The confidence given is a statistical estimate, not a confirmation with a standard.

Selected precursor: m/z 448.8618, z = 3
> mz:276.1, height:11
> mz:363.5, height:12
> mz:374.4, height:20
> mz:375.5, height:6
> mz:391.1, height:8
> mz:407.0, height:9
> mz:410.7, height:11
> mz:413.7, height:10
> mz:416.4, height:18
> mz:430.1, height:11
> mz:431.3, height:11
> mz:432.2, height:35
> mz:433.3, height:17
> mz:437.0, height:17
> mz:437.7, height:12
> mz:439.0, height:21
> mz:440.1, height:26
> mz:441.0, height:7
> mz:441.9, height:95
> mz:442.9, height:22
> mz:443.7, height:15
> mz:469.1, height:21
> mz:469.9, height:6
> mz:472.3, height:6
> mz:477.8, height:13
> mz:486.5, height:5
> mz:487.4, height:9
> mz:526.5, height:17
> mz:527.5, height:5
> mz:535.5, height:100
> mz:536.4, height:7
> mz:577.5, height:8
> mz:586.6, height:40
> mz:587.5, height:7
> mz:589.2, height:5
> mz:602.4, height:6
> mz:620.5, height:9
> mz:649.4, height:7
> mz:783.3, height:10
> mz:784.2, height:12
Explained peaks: 374.4 y3 +AQR, 487.4 y4 +I, 602.4 y5 +D, 413.7 y7^2 +HS, 535.5 y9^2 +DQ, 410.7 y10^3 +C(+57.02), 276.1 b2 +DC(+57.02), 391.1 b3 +D, 430.1 b7^2, 486.5 b8^2 +I, 375.5 y3 iso1
First choice: DC(+57.02)DQHSDIAQR (confidence 99%)
PTMs: carbamidomethylation on C2; Formula: C51H81N19O22S; Error: +8.3 ppm; Share of listed intensity explained: 29%; Cleavages seen: 7 of 10; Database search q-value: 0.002; From protein: Endoplasmic reticulum resident protein 44 (ERP44, Q9BS26); Location: 91-101; Taxon: Homo sapiens

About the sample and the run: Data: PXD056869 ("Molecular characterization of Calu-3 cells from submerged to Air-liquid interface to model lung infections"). Species sampled: Homo sapiens. Digestion: trypsin. Instrument: LTQ Orbitrap Velos (fragmentation by CID). Expect fragment mass errors of up to 0.5 m/z.